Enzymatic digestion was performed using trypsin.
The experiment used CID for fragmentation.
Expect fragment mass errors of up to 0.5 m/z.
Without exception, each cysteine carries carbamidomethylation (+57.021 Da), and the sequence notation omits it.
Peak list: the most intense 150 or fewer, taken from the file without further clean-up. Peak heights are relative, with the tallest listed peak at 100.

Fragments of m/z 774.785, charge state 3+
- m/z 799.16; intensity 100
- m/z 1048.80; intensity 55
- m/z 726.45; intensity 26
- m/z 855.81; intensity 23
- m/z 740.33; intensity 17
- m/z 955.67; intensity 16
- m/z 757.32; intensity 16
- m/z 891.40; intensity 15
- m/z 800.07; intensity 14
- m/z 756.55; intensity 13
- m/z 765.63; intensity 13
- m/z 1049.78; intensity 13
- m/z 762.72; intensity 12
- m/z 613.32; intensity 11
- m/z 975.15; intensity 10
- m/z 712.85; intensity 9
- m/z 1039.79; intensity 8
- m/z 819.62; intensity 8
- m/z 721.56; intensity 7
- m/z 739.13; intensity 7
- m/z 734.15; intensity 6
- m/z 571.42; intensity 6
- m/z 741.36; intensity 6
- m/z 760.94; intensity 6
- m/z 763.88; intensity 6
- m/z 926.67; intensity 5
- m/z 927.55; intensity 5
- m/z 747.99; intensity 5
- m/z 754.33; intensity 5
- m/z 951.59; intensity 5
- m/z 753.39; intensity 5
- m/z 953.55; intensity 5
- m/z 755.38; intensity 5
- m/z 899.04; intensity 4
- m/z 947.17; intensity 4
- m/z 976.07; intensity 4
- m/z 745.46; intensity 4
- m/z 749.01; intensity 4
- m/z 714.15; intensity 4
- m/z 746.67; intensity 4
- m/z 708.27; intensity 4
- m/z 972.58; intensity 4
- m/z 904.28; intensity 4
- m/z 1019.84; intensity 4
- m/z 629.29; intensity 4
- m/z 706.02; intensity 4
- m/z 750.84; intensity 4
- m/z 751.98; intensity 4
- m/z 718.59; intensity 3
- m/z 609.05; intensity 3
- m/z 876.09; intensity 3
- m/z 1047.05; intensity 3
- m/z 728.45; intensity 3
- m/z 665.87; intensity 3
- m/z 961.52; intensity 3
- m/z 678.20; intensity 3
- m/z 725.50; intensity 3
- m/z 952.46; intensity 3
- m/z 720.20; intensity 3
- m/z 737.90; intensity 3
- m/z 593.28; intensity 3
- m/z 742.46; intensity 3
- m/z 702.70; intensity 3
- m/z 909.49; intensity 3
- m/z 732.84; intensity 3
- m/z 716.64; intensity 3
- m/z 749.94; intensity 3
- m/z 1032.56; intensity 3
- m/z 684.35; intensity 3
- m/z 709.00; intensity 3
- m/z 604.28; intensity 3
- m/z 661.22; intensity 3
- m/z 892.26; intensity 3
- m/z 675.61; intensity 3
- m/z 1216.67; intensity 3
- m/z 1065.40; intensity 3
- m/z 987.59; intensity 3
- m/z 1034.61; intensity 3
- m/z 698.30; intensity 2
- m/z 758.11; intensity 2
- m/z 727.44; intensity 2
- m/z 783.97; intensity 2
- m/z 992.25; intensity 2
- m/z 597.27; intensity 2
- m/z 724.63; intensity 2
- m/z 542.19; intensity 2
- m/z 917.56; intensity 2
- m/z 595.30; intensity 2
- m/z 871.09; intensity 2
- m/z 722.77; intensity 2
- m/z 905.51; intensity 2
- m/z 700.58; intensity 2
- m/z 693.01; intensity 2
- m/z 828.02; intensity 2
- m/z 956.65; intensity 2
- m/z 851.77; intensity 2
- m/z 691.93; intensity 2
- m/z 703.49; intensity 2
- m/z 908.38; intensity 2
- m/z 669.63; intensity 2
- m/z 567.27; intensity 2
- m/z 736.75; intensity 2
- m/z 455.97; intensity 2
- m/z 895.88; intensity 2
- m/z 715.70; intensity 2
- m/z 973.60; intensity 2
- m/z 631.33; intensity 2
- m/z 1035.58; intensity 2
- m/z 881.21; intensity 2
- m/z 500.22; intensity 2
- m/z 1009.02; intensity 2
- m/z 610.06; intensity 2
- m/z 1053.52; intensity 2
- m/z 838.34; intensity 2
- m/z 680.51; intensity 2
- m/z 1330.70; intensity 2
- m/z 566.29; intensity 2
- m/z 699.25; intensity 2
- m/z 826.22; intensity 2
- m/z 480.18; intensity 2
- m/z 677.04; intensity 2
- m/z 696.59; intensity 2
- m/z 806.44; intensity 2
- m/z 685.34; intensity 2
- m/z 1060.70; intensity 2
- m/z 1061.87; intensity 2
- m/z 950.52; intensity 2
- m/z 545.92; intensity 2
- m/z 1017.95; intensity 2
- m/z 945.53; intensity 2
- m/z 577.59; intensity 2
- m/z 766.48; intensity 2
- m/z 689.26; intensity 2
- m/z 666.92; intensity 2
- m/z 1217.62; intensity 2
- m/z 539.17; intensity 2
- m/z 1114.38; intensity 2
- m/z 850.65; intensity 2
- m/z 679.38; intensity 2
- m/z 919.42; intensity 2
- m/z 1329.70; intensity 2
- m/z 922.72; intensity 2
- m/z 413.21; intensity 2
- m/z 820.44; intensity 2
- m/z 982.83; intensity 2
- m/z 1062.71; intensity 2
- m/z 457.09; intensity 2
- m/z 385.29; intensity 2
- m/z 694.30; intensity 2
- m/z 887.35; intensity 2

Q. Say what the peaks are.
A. 1216.67 -> y11, 799.16 -> y15(2+), 855.81 -> y16(2+) +I, 891.40 -> y17(2+) +A, 955.67 -> y18(2+) +E, 1048.80 -> y20(2+) +GE, 542.19 -> b5, 613.32 -> b6 +A, 726.45 -> b7 +I, 765.63 -> b15(2+), 756.55 -> b15-H2O(2+), 1039.79 -> y20-H2O(2+) or b20(2+), 727.44 -> b7 isotope, 1217.62 -> y11 isotope

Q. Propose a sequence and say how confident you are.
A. LIGEEAIPAVLPQVVDLLAHPK, probability 99%